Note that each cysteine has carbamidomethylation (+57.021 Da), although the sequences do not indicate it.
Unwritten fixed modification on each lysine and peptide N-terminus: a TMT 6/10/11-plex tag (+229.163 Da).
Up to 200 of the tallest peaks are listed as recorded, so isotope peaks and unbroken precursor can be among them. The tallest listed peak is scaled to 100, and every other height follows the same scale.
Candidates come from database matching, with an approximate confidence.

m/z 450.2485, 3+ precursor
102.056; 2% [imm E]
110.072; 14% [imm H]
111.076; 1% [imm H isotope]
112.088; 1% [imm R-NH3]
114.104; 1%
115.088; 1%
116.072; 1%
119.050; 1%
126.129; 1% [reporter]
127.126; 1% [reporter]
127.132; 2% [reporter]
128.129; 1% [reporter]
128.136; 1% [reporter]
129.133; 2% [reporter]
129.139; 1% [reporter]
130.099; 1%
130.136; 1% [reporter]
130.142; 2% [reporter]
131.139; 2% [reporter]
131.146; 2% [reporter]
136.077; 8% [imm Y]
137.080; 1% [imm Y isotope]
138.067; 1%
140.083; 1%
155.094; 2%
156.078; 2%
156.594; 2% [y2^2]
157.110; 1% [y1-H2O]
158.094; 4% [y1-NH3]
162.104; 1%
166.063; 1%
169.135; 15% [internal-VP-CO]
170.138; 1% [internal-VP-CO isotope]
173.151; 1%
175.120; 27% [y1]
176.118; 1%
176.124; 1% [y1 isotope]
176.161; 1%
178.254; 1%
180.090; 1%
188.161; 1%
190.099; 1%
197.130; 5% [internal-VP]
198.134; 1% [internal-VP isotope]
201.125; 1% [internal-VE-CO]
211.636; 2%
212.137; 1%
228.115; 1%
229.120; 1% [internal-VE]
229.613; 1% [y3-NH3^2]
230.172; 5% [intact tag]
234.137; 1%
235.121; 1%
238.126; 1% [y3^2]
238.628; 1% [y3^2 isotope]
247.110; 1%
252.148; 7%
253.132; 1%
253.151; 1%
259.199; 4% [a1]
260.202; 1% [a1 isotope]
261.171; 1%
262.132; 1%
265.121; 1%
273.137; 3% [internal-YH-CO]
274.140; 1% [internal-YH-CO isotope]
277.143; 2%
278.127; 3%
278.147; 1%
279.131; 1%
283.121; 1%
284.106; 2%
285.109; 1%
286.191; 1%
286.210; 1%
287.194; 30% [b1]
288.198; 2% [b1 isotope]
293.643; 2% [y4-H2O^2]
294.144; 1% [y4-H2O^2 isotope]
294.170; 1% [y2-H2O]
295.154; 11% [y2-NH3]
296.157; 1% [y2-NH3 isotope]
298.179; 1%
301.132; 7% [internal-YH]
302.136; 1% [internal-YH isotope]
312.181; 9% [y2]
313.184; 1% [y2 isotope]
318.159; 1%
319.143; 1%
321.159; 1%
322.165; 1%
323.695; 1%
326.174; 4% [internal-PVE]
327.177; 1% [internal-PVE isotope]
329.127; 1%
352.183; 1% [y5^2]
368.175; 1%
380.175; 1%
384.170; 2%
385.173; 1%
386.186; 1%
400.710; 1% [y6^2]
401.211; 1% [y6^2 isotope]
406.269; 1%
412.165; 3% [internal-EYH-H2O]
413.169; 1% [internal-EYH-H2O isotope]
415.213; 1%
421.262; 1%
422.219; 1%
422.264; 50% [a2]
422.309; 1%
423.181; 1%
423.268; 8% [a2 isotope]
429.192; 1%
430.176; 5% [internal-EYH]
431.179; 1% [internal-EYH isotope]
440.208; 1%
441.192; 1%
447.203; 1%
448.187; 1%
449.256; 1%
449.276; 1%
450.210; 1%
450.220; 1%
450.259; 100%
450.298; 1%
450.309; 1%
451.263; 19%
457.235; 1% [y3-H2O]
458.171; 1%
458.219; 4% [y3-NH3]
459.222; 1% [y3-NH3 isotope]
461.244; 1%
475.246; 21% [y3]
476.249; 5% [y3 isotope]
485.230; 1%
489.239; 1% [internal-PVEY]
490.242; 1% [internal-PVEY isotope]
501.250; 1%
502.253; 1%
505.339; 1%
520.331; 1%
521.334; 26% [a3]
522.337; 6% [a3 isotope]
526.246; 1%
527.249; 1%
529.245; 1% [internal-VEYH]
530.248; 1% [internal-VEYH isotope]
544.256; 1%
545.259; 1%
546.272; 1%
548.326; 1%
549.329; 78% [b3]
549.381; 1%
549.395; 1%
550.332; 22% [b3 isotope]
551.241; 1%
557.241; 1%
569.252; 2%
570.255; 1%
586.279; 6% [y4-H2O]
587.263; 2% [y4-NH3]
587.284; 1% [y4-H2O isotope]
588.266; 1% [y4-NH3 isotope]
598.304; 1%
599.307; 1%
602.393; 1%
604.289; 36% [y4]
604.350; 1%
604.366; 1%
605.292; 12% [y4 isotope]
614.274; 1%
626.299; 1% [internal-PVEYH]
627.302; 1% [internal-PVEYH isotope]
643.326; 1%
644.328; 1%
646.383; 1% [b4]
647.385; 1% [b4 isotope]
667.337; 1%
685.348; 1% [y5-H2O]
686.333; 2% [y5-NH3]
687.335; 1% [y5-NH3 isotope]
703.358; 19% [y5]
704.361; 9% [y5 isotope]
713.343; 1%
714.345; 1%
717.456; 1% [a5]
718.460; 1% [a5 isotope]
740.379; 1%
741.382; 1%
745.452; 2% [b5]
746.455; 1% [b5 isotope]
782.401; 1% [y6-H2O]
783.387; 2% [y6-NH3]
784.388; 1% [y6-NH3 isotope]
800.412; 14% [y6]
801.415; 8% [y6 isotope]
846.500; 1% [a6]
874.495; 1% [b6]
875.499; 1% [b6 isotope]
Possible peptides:
1. GYVPVEYHR [0.99]
PTMs: only the fixed ones | Elemental formula: C60[13C]4H94N15[15N]O16 | Calculated mass: 1347.7138 Da | Precursor error: +7.3 ppm | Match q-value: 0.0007 | Neutral mass: 1347.724 Da | Order not shown by the fragments: Y2-V3

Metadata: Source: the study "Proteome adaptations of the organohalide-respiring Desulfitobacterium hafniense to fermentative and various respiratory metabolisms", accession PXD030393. Sample: Desulfitobacterium hafniense DCB-2. Experimental condition: strain: DCB-2; material: cells; extract: OFF-Gel peptide fraction; fraction: 10. The digest was prepared with trypsin. Tandem mass spectra were obtained on Orbitrap Fusion Lumos by means of HCD fragmentation.